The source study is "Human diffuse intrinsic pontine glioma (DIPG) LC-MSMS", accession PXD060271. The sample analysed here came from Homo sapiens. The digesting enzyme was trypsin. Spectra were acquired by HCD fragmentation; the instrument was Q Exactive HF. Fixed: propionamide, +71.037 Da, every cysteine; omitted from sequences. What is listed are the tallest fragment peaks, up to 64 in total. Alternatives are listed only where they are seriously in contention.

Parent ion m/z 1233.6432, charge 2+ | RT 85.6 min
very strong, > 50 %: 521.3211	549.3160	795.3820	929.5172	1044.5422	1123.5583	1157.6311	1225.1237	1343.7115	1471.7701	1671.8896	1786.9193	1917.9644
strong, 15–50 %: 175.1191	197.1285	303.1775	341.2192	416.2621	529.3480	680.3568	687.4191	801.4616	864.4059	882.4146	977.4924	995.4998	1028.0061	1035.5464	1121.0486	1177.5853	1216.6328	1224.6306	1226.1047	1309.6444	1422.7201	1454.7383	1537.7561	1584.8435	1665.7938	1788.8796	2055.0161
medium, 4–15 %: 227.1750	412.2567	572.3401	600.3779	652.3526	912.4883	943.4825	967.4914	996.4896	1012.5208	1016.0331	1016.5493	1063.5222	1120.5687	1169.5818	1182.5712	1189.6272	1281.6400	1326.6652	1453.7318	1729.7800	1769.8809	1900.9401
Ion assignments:
ion	m/z
y11	1343.7115
y8	929.5172
y16	1917.9644
y9	1044.5422
y15	1786.9193
y10	1157.6311
y12	1471.7701
precursor-NH3++	1225.1237
y14	1671.8896
b10	1123.5583
b5	549.3160
a5	521.3211
b7	795.3820
b6	680.3568
y17++	1028.0061
y1	175.1191
b11	1309.6444
y13	1584.8435
b9-H2O	977.4924
b13	1537.7561
y12-NH3	1454.7383
b9	995.4998
b8	882.4146
y3	416.2621
y17	2055.0161
b12	1422.7201
y7	801.4616
precursor-H2O++	1224.6306
y6	687.4191
b3	341.2192
b8-H2O	864.4059
y2	303.1775
y4	529.3480
b14	1665.7938
y8-NH3	912.4883
b4	412.2567
y16-NH3	1900.9401
y15-NH3	1769.8809
y5	600.3779
a11	1281.6400
y18++	1063.5222
b2	227.1750
y11-NH3	1326.6652
Matches:
1. ILNAHMDSLQWIDQNSALLQR [99%]
Calculated mass: 2465.2485 Da | Bonds covered: 19 of 20 | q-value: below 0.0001 | Protein match: Nuclear pore glycoprotein p62 (NUP62, P37198) | Protein positions: 477-497 | Organism: Homo sapiens | Neutral mass: 2465.272 Da